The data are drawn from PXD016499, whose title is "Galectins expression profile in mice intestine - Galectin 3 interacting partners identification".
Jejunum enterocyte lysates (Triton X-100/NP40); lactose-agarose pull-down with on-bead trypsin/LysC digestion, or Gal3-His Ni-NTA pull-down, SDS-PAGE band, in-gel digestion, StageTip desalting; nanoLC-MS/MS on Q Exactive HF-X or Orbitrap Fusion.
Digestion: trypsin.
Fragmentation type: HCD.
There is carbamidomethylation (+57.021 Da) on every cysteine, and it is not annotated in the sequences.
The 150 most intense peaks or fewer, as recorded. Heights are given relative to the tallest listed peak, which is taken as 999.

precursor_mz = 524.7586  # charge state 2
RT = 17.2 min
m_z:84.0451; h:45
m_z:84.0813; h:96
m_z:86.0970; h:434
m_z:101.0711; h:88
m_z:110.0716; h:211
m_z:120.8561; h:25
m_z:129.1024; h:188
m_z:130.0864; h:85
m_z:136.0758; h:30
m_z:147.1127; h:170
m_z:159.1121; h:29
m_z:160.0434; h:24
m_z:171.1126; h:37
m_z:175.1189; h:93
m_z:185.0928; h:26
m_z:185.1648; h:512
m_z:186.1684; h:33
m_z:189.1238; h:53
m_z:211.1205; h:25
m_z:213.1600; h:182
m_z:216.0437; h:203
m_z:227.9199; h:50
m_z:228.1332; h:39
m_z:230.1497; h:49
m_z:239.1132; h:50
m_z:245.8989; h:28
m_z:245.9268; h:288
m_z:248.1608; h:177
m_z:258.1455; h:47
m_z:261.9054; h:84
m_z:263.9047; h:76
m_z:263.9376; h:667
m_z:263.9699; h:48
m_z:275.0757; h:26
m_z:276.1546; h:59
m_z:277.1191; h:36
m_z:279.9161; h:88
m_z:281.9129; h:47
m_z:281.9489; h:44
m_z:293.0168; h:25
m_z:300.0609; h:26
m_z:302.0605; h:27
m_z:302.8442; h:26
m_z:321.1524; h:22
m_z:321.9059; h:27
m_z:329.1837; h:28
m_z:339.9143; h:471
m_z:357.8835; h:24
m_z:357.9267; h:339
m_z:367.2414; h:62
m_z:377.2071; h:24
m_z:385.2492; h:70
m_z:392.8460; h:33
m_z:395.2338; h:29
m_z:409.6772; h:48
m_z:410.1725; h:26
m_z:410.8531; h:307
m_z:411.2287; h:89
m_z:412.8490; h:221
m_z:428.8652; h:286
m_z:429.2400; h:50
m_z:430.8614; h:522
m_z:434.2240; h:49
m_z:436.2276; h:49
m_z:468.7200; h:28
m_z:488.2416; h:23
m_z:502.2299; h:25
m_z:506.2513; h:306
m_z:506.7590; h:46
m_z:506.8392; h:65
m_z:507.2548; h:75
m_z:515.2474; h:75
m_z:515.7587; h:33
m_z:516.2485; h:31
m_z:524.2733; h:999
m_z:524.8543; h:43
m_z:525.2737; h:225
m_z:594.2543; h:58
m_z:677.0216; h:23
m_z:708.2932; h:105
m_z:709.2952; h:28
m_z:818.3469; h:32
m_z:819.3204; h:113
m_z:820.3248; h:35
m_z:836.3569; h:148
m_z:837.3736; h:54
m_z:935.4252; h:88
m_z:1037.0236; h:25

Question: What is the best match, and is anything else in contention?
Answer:
* IVQNCGTEK | 99%

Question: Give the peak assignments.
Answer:
y_1	147.1127
y_2	276.1546
y_3	377.2071
y_4	434.2240
y_5	594.2543
y_6	708.2932
y_7	836.3569
y_8	935.4252
b_2	213.1600
y_1-H2O	129.1024
y_1-NH3	130.0864
y_2-H2O	258.1455
y_7-H2O	818.3469
y_7-H2O^2	409.6772
y_7-NH3^2	410.1725
a_2	185.1648
imm E-H2O	84.0451
imm K-NH3	84.0813
imm L/I	86.0970
imm Q	101.0711
a_2 isotope	186.1684
y_6 isotope	709.2952